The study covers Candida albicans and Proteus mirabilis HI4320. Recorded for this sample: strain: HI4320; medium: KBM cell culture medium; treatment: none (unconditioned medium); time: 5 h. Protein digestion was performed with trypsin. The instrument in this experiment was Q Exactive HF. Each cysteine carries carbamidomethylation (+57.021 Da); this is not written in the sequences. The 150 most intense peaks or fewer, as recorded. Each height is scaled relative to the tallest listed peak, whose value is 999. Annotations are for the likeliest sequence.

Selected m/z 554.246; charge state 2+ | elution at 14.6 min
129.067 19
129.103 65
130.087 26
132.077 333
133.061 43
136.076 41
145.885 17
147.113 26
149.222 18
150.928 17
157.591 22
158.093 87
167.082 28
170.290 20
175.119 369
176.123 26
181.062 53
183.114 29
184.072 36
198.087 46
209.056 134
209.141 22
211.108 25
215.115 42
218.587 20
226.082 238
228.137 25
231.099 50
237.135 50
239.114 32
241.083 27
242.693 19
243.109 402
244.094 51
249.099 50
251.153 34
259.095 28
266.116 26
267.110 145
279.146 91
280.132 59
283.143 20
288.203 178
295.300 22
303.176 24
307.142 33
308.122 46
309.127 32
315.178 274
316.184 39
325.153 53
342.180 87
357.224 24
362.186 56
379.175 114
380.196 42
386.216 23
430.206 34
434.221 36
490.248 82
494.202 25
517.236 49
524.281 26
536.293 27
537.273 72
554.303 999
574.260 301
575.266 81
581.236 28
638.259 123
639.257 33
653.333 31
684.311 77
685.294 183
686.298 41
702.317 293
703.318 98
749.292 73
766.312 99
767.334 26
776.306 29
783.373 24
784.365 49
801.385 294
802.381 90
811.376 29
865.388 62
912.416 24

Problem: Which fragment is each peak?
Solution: y1 = 175.12; y3 = 379.18; y4 = 494.20; y5 = 581.24; y6 = 638.26; y7 = 766.31; y8 = 865.39; b2 = 243.11; b3 = 342.18; y1-17 = 158.09; y3-64 = 315.18; y4-64 = 430.21; y5-64 = 517.24; y6-64 = 574.26; y7-64 = 702.32; y7-17 = 749.29; y8-64 = 801.39; b2-17 = 226.08; b3-17 = 325.15; a2 = 215.12; y1 iso1 = 176.12; y3-64 iso1 = 316.18; y6-64 iso1 = 575.27; y6 iso1 = 639.26; y7-64 iso1 = 703.32

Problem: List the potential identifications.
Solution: NQVQGSDGM[+15.9949]R
Estimated probability: 99%

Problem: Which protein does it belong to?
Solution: 3-oxoacyl-[acyl-carrier-protein] synthase 1 (fabB, B4EZG2, Proteus mirabilis), residues 111 to 120.